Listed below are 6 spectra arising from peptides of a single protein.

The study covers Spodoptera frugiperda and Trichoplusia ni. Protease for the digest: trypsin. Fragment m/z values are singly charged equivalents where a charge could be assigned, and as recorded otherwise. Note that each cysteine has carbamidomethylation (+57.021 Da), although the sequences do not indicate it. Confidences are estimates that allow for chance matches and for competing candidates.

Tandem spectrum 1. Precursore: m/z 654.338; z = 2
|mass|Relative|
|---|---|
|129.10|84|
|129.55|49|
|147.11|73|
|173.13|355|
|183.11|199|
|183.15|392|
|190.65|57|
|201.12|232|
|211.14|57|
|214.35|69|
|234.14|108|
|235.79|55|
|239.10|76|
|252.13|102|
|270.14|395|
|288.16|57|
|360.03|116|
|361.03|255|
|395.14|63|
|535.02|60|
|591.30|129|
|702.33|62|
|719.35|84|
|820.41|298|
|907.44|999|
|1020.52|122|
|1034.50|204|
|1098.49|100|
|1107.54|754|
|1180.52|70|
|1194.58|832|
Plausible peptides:
1. ISSLSTQLEDSK | near certain
Annotation: 147.11 [y1] | 234.14 [y2] | 591.30 [y5] | 719.35 [y6] | 820.41 [y7] | 907.44 [y8] | 1020.52 [y9] | 1107.54 [y10] | 1194.58 [y11] | 201.12 [b2] | 288.16 [b3] | 129.10 [y1-H2O] | 702.33 [y6-NH3] | 183.11 [b2-H2O] | 270.14 [b3-H2O] | 173.13 [a2]

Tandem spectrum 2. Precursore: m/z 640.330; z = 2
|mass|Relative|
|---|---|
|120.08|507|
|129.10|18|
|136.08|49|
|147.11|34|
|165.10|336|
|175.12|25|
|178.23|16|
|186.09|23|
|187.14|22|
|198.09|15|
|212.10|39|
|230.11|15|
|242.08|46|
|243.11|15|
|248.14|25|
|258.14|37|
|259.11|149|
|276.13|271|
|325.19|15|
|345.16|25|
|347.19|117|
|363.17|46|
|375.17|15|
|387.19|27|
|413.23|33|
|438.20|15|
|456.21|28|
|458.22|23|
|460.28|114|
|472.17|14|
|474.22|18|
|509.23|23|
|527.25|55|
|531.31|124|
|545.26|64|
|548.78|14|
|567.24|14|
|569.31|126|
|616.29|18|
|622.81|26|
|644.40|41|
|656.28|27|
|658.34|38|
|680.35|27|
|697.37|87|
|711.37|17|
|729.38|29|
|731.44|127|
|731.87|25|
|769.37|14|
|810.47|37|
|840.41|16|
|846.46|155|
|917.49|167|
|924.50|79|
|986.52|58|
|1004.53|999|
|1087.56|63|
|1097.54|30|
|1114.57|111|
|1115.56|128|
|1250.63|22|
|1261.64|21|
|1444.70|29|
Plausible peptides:
1. FQSADSLALAEK | near certain
Annotation: 147.11 [y1] | 347.19 [y3] | 460.28 [y4] | 531.31 [y5] | 644.40 [y6] | 846.46 [y8] | 917.49 [y9] | 1004.53 [y10] | 276.13 [b2] | 363.17 [b3] | 129.10 [y1-H2O] | 258.14 [y2-H2O] | 986.52 [y10-H2O] | 1114.57 [y11-H2O] | 1115.56 [y11-NH3] | 259.11 [b2-NH3] | 345.16 [b3-H2O] | 248.14 [a2] | 387.19 [ADSL internal] | 120.08 [F immonium]

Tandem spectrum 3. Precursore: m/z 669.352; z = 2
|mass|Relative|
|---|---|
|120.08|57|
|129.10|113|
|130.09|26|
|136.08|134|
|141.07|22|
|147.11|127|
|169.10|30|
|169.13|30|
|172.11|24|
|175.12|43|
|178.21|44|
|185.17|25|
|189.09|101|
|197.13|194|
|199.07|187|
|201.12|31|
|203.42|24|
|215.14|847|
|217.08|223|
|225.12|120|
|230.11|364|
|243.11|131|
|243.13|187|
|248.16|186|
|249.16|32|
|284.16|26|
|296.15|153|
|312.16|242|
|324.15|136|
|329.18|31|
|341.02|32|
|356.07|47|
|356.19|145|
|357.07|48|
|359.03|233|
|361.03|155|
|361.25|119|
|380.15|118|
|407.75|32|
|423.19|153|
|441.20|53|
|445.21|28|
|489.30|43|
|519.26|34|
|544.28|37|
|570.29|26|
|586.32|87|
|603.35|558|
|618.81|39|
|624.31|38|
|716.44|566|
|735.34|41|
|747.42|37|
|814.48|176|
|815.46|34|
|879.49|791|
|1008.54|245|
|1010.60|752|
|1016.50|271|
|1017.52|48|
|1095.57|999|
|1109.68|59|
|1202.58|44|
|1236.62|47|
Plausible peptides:
1. ELSEYINQITK | near certain
Annotation: 147.11 [y1] | 248.16 [y2] | 361.25 [y3] | 489.30 [y4] | 603.35 [y5] | 716.44 [y6] | 879.49 [y7] | 1008.54 [y8] | 1095.57 [y9] | 243.13 [b2] | 129.10 [y1-H2O] | 130.09 [y1-NH3] | 586.32 [y5-NH3] | 225.12 [b2-H2O] | 312.16 [b3-H2O] | 441.20 [b4-H2O] | 215.14 [a2] | 189.09 [SE-CO internal] | 199.07 [SE-H2O internal] | 201.12 [LS internal] | 217.08 [SE internal] | 243.11 [NQ internal] | 356.19 [INQ internal] | 380.15 [SEY internal] | 519.26 [YINQ internal] | 136.08 [Y immonium]

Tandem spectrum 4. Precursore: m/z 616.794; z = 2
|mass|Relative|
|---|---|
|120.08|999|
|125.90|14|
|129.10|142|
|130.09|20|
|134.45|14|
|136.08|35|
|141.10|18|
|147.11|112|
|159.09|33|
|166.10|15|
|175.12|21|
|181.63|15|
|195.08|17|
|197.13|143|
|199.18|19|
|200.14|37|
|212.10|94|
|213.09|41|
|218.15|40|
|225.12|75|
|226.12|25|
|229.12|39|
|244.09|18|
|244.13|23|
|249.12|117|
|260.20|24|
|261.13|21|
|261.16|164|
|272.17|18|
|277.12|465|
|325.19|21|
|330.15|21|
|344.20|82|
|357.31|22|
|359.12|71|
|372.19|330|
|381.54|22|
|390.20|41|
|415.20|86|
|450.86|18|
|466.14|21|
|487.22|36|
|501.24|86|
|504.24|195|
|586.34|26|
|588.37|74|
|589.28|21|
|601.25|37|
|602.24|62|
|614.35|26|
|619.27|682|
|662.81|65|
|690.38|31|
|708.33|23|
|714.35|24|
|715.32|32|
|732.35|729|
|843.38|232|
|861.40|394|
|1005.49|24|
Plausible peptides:
1. [Gln->pyro-Glu]-QLFEIDNENK | near certain
Annotation: 147.11 [y1] | 261.16 [y2] | 390.20 [y3] | 504.24 [y4] | 619.27 [y5] | 732.35 [y6] | 861.40 [y7] | 225.12 [b2] | 372.19 [b3] | 501.24 [b4] | 129.10 [y1-H2O] | 130.09 [y1-NH3] | 244.13 [y2-NH3] | 487.22 [y4-NH3] | 601.25 [y5-H2O] | 602.24 [y5-NH3] | 714.35 [y6-H2O] | 715.32 [y6-NH3] | 197.13 [a2] | 344.20 [a3] | 229.12 [ID internal] | 244.09 [NE internal] | 249.12 [FE-CO internal] | 277.12 [FE internal] | 359.12 [DNE internal] | 120.08 [F immonium]

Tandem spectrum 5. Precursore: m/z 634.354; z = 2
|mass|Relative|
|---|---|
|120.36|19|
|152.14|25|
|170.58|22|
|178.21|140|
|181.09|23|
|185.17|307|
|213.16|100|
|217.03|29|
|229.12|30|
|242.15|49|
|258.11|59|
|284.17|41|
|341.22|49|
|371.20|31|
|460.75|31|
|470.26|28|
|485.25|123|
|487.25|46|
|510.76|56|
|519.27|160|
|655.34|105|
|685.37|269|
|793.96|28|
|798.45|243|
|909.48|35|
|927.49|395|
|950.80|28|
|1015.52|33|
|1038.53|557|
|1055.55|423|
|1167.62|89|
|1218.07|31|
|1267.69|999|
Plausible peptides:
1. VIQELTVNSHK | near certain
Annotation: 284.17 [y2] | 371.20 [y3] | 485.25 [y4] | 685.37 [y6] | 798.45 [y7] | 927.49 [y8] | 1055.55 [y9] | 213.16 [b2] | 341.22 [b3] | 470.26 [b4] | 909.48 [y8-H2O] | 1038.53 [y9-NH3] | 519.27 [y9-H2O++] | 185.17 [a2] | 242.15 [IQ internal] | 258.11 [QE internal]

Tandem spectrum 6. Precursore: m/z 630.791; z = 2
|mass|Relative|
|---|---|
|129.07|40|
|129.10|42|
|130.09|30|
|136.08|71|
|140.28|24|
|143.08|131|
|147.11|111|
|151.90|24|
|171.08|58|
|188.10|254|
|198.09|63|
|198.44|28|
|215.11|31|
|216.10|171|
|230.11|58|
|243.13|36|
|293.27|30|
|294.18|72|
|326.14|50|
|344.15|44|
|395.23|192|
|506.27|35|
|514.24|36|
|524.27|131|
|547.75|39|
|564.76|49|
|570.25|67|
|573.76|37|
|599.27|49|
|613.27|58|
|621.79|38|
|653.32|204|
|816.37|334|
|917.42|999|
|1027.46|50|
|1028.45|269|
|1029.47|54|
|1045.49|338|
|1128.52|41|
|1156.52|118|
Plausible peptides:
1. NTQTYEETFK | near certain
Annotation: 147.11 [y1] | 294.18 [y2] | 395.23 [y3] | 524.27 [y4] | 653.32 [y5] | 816.37 [y6] | 917.42 [y7] | 1045.49 [y8] | 573.76 [y9++] | 216.10 [b2] | 344.15 [b3] | 129.10 [y1-H2O] | 130.09 [y1-NH3] | 506.27 [y4-H2O] | 1027.46 [y8-H2O] | 1028.45 [y8-NH3] | 514.24 [y8-H2O++] | 1128.52 [y9-H2O] | 564.76 [y9-H2O++] | 198.09 [b2-H2O] | 326.14 [b3-H2O] | 188.10 [a2] | 621.79 [precursor-H2O++] | 230.11 [TQ internal] | 136.08 [Y immonium]

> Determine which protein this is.
Protein lava lamp-like (LOC113508037, A0A7E5X0V2, Trichoplusia ni).